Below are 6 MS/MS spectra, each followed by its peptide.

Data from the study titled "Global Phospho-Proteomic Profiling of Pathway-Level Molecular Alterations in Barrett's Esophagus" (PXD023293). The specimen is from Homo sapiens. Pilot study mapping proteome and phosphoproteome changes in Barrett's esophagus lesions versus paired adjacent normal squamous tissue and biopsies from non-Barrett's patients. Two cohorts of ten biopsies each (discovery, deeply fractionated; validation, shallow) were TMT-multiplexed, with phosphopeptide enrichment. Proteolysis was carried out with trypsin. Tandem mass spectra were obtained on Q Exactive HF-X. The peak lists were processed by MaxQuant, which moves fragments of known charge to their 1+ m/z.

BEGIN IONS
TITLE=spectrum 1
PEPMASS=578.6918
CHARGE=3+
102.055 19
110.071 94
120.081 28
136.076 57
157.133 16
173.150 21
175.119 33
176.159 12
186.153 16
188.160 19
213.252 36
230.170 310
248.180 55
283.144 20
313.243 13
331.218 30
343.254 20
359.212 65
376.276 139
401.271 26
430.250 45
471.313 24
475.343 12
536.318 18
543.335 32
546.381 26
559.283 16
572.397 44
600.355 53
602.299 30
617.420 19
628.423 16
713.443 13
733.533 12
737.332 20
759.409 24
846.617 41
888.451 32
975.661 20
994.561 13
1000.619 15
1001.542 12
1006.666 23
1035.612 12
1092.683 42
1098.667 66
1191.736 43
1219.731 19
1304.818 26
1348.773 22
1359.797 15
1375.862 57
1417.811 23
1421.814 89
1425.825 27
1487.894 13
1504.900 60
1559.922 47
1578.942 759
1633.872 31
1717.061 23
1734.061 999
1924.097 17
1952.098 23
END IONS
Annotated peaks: parent 1734.061, whole tag 230.170, y(1) 376.276, b(1) 359.212, y(8) 1375.862, b(2) 430.250, y(6) 1191.736, y(3) 846.617, b(6) 888.451, b(3) 543.335, a(1) 331.218, y(7) 1304.818, b(5) 759.409, y(4) 975.661, imm E 102.055, y(2) 733.533, b(7) 1001.542
Hits:
- [TMT6plex]-EALSEEIK[TMT6plex]K[TMT6plex] - 0.90
Modifications: a TMT 6/10/11-plex tag on the N-terminus, a TMT 6/10/11-plex tag on K8 and a TMT 6/10/11-plex tag on K9 | Calculated mass: 1733.0543 Da | Cleavages seen: 7 of 8 | Order not fixed by the main ion series: S4-E5

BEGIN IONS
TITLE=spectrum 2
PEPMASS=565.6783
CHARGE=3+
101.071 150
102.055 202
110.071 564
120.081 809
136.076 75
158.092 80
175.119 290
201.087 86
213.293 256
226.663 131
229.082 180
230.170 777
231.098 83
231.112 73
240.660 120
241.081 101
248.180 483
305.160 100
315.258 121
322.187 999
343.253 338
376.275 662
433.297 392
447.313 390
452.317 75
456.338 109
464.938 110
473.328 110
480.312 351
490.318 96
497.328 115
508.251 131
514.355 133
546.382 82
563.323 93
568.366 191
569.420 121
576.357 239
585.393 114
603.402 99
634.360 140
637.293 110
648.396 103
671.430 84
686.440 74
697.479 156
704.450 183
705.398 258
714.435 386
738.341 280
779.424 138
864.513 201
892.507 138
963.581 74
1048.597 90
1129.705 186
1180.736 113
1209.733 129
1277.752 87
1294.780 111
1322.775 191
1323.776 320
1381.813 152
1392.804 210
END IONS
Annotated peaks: whole tag 230.170, y(1) 376.275, y(2) 433.297, imm E 102.055, a(5) 864.513, y(5) 704.450, b(5) 892.507, b(4) 779.424, b(7) 1048.597, y(3) 546.382, imm Y 136.076, y(5)-18 686.440
Hits:
- [TMT6plex]-RYETLVGTIGK[TMT6plex] - 0.90
Modifications: a TMT 6/10/11-plex tag on the N-terminus and a TMT 6/10/11-plex tag on K11 | Calculated mass: 1694.0133 Da | Cleavages seen: 7 of 10 | Order not fixed by the main ion series: R1-T4

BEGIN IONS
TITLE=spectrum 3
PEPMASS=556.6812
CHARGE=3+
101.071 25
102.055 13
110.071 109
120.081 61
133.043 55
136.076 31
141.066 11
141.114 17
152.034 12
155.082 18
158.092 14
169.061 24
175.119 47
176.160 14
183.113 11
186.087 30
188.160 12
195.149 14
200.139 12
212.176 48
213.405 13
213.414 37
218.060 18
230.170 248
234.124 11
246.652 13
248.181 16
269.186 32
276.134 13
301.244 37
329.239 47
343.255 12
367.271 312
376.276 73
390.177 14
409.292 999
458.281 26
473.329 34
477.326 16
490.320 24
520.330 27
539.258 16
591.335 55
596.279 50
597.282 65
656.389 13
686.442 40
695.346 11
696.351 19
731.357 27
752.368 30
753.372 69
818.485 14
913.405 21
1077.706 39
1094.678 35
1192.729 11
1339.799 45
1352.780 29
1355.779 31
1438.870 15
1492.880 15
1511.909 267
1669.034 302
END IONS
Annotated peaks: whole tag 230.170, y(1) 376.276, imm F 120.081, b(3) 591.335, b(1) 329.239, y(8) 1339.799, y(6) 1077.706, a(1) 301.244, y(3) 520.330, y(7) 1192.729
Hits:
- [TMT6plex]-VFDVTK[TMT6plex]GSK[TMT6plex] - 0.90
Modifications: a TMT 6/10/11-plex tag on the N-terminus, a TMT 6/10/11-plex tag on K6 and a TMT 6/10/11-plex tag on K9 | Calculated mass: 1667.0226 Da | Cleavages seen: 5 of 8 | Order not fixed by the main ion series: V4-K6, G7-S8

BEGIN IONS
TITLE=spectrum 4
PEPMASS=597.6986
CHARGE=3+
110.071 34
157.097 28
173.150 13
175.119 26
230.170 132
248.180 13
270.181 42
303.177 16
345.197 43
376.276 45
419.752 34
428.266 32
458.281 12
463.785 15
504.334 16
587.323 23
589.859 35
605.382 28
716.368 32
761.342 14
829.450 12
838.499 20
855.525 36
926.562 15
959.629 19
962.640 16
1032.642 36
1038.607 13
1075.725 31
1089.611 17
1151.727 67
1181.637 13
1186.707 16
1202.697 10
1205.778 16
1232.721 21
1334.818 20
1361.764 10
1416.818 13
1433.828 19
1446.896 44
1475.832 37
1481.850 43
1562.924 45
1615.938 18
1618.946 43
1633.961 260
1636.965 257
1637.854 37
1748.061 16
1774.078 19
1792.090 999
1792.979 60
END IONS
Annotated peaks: whole tag 230.170, y(1) 376.276, y(8) 1446.896, b(1) 345.197, b(4) 716.368, y(5) 1075.725, y(3) 605.382, b(3) 587.323, y(4) 962.640, y(2) 504.334, b(6) 1186.707, b(2) 458.281, b(5) 829.450
Hits:
- [TMT6plex]-DIEEIK[TMT6plex]TQK[TMT6plex] - 0.90
Modifications: a TMT 6/10/11-plex tag on the N-terminus, a TMT 6/10/11-plex tag on K6 and a TMT 6/10/11-plex tag on K9 | Calculated mass: 1790.0758 Da | Cleavages seen: 8 of 8 | Order not fixed by the main ion series: none

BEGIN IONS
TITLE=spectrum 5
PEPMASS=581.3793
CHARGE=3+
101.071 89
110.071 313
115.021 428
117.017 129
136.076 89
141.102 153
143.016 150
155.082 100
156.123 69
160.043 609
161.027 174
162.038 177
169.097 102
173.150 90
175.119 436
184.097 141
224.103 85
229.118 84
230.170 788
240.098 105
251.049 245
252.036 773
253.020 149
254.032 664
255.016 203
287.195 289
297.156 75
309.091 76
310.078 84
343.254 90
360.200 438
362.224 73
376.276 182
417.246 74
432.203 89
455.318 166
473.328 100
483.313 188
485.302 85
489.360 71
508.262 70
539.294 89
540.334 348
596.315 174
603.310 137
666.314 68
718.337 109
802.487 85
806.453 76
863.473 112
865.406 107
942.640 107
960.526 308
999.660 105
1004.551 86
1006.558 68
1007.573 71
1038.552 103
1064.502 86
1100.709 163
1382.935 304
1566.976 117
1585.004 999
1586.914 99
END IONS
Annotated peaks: whole tag 230.170, y(3) 360.200, y(1) 175.119, b(6) 1382.935, b(1) 343.254, imm Q 101.071
Hits:
- [TMT6plex]-LLK[TMT6plex]K[TMT6plex]PDQGR - 0.85
- something else - 0.15
Modifications: a TMT 6/10/11-plex tag on the N-terminus, a TMT 6/10/11-plex tag on K3 and a TMT 6/10/11-plex tag on K4 | Calculated mass: 1741.1183 Da | Cleavages seen: 3 of 8 | Order not fixed by the main ion series: L2-D6, Q7-G8

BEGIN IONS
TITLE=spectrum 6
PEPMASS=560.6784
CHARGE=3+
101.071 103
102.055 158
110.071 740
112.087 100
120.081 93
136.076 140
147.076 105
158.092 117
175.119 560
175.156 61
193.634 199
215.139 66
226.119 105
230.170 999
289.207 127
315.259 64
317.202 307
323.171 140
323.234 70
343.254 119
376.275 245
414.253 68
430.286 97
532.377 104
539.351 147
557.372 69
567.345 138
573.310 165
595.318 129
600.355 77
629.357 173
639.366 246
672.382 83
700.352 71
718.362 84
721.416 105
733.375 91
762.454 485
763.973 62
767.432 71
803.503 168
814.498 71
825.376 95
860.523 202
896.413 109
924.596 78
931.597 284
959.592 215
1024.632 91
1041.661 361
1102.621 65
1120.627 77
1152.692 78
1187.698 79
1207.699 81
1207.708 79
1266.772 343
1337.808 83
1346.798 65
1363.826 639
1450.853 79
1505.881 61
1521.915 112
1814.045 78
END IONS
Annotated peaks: whole tag 230.170, y(10) 1363.826, y(1) 175.119, y(7) 1041.661, y(9) 1266.772, b(1) 317.202, b(4) 639.366, imm E 102.055, PPQ internal 323.171, a(1) 289.207, y(1)-17 158.092, y(2) 532.377, imm Q 101.071, imm R-17 112.087, y(7)-17 1024.632, y(8)-17 1152.692, y(5)-17 814.498, y(3)^2 323.234, b(2) 414.253, y(10)-17 1346.798
Hits:
- [TMT6plex]-SPPQPLGELK[TMT6plex]R - 0.99
Modifications: a TMT 6/10/11-plex tag on the N-terminus and a TMT 6/10/11-plex tag on K10 | Calculated mass: 1679.0136 Da | Cleavages seen: 6 of 10 | Order not fixed by the main ion series: P3-Q4, P5-E8